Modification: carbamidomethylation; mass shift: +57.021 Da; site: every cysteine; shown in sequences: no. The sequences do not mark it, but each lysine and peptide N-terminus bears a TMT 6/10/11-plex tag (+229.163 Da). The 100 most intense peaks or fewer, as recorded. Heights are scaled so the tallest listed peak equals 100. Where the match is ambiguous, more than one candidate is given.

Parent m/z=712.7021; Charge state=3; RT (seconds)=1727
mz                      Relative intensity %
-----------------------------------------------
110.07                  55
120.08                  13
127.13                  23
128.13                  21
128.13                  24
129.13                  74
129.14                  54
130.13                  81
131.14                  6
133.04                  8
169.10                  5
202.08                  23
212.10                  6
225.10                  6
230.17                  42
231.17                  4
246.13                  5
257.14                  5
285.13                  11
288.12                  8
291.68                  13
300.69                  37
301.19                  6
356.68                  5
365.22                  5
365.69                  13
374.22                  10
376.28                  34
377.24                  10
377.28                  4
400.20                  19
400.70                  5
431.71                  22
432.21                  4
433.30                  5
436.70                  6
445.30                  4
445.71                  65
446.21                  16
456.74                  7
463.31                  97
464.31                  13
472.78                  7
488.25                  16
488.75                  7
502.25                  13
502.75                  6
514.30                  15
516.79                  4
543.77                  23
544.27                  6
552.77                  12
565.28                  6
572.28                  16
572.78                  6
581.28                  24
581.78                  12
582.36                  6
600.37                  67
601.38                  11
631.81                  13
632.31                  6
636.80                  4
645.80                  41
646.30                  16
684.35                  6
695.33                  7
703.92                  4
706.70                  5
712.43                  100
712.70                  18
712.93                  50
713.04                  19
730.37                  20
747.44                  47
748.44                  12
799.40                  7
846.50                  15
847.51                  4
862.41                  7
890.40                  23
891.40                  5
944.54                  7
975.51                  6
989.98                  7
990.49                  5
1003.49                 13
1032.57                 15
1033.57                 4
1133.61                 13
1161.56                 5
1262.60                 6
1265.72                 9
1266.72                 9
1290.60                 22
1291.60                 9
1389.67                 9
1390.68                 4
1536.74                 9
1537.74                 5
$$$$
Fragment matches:
m/z 110.07: imm(H)
m/z 120.08: imm(F)
m/z 127.13: tag reporter
m/z 128.13: tag reporter
m/z 128.13: tag reporter
m/z 129.13: tag reporter
m/z 129.14: tag reporter
m/z 130.13: tag reporter
m/z 131.14: tag reporter
m/z 133.04: imm(C(cam))
m/z 225.10: internal-HS
m/z 230.17: intact tag
m/z 231.17: intact tag 13C
m/z 257.14: internal-FH-CO
m/z 285.13: internal-FH
m/z 288.12: internal-TGE
m/z 291.68: y3-H2O 2+
m/z 300.69: y3 2+
m/z 301.19: y3 2+ 13C
m/z 356.68: b4-H2O 2+
m/z 365.22: y4-H2O 2+
m/z 365.69: b4 2+
m/z 374.22: y4 2+
m/z 376.28: y1
m/z 377.24: b1
m/z 377.28: y1 13C
m/z 436.70: b5-H2O 2+
m/z 445.30: y2-H2O
m/z 445.71: b5 2+
m/z 446.21: b5 2+ 13C
m/z 463.31: y2
m/z 464.31: y2 13C
m/z 502.25: b6 2+
m/z 502.75: b6 2+ 13C
m/z 514.30: b2
m/z 516.79: y7 2+
m/z 543.77: b7-H2O 2+
m/z 544.27: b7-H2O 2+ 13C
m/z 552.77: b7 2+
m/z 572.28: b8-H2O 2+
m/z 572.78: b8-H2O 2+ 13C
m/z 581.28: b8 2+
m/z 581.78: b8 2+ 13C
m/z 582.36: y3-H2O
m/z 600.37: y3
m/z 636.80: b9-H2O 2+
m/z 645.80: b9 2+
m/z 646.30: b9 2+ 13C
m/z 695.33: b10 2+
m/z 706.70: precursor-H2O 3+
m/z 712.70: precursor 3+
m/z 713.04: precursor 3+ 13C
m/z 730.37: b4
m/z 747.44: y4
m/z 748.44: y4 13C
m/z 846.50: y5
m/z 847.51: y5 13C
m/z 862.41: a5
m/z 890.40: b5
m/z 891.40: b5 13C
m/z 1003.49: b6
m/z 1032.57: y7
m/z 1033.57: y7 13C
m/z 1133.61: y8
m/z 1161.56: b8
m/z 1262.60: a9
m/z 1290.60: b9
m/z 1291.60: b9 13C
m/z 1389.67: b10
m/z 1390.68: b10 13C
m/z 1536.74: b11
m/z 1537.74: b11 13C
Candidates: {"FHSECITGEVFHSK": 0.99}
Modified residues: only the fixed ones | Mass error: -1.4 ppm | Matched intensity: 78% | Bonds covered: 12 of 13 | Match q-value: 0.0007 | Residues the ladder does not order: S3-E4

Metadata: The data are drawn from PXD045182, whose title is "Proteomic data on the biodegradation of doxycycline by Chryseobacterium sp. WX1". Material from Chryseobacterium sp. P567 was analysed. The sample was digested using trypsin. These are HCD spectra acquired on Orbitrap Exploris 480.